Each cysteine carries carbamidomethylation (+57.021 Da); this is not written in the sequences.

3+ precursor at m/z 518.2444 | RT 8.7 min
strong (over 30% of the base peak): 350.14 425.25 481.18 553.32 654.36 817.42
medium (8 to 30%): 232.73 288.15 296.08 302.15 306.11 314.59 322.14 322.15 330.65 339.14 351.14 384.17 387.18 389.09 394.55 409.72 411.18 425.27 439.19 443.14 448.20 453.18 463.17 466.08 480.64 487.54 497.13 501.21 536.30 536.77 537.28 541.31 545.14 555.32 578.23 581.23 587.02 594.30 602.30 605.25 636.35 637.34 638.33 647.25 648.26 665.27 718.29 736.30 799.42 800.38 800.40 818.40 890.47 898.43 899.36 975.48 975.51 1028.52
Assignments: 322.15 a3, 350.14 b3, 425.27 y3, 463.17 b4-H2O, 481.18 b4, 536.30 y4-NH3, 536.77 y9++, 553.32 y4, 578.23 b5, 602.30 y10++, 636.35 y5-H2O, 637.34 y5-NH3, 647.25 b6-H2O, 654.36 y5, 665.27 b6, 718.29 b7-H2O, 736.30 b7, 799.42 y6-H2O, 800.40 y6-NH3, 817.42 y6, 899.36 b8, 975.51 y8
Likeliest peptide: (pyro)-EHTMPSAYTQHLR (moderate)

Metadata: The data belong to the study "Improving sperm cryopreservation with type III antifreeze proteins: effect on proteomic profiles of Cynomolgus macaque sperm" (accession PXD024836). Peptides were generated by digestion with trypsin. Measurements were performed with timsTOF Pro as the instrument.